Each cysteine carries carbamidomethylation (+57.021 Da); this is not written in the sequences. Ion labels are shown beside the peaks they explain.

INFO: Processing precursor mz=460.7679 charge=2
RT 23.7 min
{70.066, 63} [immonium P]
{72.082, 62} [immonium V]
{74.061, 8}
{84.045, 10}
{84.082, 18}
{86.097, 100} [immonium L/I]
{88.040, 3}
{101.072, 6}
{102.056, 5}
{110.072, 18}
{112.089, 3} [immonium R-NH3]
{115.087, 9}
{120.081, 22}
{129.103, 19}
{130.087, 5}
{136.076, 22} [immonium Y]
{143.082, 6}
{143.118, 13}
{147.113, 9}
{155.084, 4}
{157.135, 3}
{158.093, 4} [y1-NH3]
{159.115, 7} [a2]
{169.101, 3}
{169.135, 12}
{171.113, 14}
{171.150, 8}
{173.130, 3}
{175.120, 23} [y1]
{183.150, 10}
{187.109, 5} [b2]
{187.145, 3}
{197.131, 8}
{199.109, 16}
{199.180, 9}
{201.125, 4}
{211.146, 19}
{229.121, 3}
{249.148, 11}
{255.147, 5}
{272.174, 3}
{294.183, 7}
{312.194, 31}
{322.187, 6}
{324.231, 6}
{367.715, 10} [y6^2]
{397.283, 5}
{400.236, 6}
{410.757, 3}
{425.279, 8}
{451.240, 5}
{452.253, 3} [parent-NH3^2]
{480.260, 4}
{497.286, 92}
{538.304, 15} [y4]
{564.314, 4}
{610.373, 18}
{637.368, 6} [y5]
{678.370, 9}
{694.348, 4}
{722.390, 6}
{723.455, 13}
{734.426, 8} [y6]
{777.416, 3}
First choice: VSPVSYLR
ID confidence: probable
Modifications: none
Molecular formula: C42H69N11O12
Mass error: +9.3 ppm
Intensity explained: 39%
Source protein: Nuclear pore membrane glycoprotein 210 (NUP210, Q8TEM1)
Position in protein: 1371-1378
Taxon: Homo sapiens
Precursor neutral mass: 919.521 Da
Order not fixed by the main ion series: V1-S2, S5-L7
Probable second peptide in the scan: TPLLPGAPR, charge 2, m/z 461.28; its peaks: b2 = 199.109 | y2 = 272.174 | b3 = 312.194 | b4 = 425.279 | y5 = 497.286 | y6 = 610.373 | y7 = 723.455

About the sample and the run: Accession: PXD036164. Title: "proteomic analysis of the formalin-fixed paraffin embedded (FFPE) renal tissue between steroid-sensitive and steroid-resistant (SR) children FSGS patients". Sample origin: Homo sapiens. Protease for the digest: trypsin. The peptide ions were fragmented by HCD; the mass spectrometer was Q Exactive HF.